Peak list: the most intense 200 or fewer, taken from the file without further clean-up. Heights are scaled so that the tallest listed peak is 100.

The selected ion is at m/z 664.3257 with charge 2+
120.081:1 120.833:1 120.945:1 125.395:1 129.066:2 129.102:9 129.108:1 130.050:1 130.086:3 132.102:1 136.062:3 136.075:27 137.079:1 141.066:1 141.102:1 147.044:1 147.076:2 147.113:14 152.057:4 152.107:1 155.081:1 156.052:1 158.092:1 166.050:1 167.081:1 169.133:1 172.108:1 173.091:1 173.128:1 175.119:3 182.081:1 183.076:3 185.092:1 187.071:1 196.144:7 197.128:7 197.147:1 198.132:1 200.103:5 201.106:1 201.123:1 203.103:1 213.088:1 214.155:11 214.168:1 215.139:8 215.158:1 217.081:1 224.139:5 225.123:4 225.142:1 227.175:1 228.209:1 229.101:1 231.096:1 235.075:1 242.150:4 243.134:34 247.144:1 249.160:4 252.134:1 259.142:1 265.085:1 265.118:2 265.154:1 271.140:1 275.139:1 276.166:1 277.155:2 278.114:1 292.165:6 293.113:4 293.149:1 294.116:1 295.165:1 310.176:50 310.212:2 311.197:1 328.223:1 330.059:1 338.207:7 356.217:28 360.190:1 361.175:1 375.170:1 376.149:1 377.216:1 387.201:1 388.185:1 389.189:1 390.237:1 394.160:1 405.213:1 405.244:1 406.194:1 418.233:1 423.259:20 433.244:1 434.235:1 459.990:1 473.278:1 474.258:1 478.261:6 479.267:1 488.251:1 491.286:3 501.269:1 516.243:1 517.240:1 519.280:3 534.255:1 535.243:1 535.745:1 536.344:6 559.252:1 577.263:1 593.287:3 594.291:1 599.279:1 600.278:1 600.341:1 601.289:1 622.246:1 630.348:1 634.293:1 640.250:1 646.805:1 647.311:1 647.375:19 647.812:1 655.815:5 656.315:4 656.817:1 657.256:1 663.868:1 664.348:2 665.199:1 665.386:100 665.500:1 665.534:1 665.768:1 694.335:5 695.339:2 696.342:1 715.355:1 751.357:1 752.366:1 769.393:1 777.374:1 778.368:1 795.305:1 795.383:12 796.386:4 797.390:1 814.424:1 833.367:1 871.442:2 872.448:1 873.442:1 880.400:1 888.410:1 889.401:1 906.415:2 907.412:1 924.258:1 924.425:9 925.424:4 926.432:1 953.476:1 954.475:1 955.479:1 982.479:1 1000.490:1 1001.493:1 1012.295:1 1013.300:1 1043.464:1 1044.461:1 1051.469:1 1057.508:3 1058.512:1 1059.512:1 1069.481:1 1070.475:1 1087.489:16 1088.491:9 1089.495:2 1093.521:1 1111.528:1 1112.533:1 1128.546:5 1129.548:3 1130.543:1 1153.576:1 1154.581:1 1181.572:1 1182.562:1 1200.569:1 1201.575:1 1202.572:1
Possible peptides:
1. AQAGEGVRPSPMQ: probable
Calculated mass: 1326.6350 Da; Intensity explained: 8%; Bonds covered: 10 of 12; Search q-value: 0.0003; From protein: Pyridoxal kinase (PDXK, O00764); Residues: 276-288; Organism: Homo sapiens; Residues the ladder does not order: A1-Q2, P9-S10
Fragment annotation: 129.07 y1-H2O+; 130.05 y1-NH3+; 147.08 y1+; 172.11 a2+; 183.08 b2-NH3+; 200.10 b2+; 201.11 b2+ 13C; 271.14 b3+; 278.11 y2+; 375.17 y3+; 559.25 y5+; 655.82 parent-NH3++; 656.32 parent-NH3++ 13C; 656.82 parent-NH3++ 13C2; 715.36 y6+; 769.39 b8+; 814.42 y7+; 871.44 y8+; 872.45 y8+ 13C; 953.48 b10+; 982.48 y9-H2O+; 1000.49 y9+; 1001.49 y9+ 13C; 1057.51 y10+; 1058.51 y10+ 13C; 1059.51 y10+ 13C2; 1111.53 y11-NH3+; 1112.53 y11-NH3+ 13C; 1128.55 y11+; 1129.55 y11+ 13C; 1130.54 y11+ 13C2; 1153.58 a12+; 1154.58 a12+ 13C; 1181.57 b12+

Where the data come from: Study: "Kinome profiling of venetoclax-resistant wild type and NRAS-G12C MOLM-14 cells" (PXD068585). Sample origin: Homo sapiens. Sample details: strain: MOLM-14; material: cells; genotype: NRAS G12C; extract: multiplexed kinase inhibitor bead enrichment. Peptides were produced with trypsin as the protease. Setup: Q Exactive HF, HCD.